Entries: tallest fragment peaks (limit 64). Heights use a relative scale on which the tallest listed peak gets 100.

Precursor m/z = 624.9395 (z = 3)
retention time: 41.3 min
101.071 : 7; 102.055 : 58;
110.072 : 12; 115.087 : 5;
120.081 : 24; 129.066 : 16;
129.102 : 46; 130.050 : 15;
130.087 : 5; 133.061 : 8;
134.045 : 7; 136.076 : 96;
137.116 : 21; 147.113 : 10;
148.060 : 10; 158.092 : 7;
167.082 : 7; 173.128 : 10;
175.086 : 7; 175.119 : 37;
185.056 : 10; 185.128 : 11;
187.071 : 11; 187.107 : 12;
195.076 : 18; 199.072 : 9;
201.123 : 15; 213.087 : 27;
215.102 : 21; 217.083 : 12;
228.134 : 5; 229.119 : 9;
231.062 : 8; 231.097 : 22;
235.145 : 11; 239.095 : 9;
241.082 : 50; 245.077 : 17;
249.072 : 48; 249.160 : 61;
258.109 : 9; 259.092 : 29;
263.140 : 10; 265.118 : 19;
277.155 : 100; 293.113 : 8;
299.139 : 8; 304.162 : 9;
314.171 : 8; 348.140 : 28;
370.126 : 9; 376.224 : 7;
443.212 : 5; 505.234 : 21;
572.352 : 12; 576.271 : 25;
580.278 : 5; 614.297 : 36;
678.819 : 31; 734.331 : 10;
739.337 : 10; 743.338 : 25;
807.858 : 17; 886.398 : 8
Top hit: EEEEEGQRFYAGGSER
How sure: very high, 99%
Also possible: n/a
Modifications: none; Formula: C77H113N23O32; From protein: NSFL1 cofactor p47 (NSFL1C, Q9UNZ2); Protein positions: 86-101; Protein's organism: Homo sapiens; Order not shown by the fragments: G6-R8, G12-S14
What each peak is: immonium Q = 101.07, a1 = 102.06, immonium F = 120.08, internal AG = 129.07, immonium Y = 136.08, y1-NH3 = 158.09, y1 = 175.12, internal EG = 187.07, internal SE-H2O = 199.07, internal SE = 217.08, a2 = 231.10, b2-H2O = 241.08, b2 = 259.09, y2 = 304.16, b3-H2O = 370.13, y5 = 505.23, y6 = 576.27, y11++ = 614.30, y12++ = 678.82, y13-H2O++ = 734.33, y7 = 739.34, y13++ = 743.34, y14++ = 807.86, y8 = 886.40

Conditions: Sample source (organism): Homo sapiens. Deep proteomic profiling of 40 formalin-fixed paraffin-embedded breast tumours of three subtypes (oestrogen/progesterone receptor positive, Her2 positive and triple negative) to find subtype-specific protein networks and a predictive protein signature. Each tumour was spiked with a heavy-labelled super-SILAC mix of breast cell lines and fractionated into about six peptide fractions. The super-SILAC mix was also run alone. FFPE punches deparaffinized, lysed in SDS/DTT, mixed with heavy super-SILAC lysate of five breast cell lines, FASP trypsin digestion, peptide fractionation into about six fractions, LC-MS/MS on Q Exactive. Recorded for this sample: material: breast tumour tissue (FFPE) spiked with super-SILAC mix. The spectra were recorded with HCD fragmentation.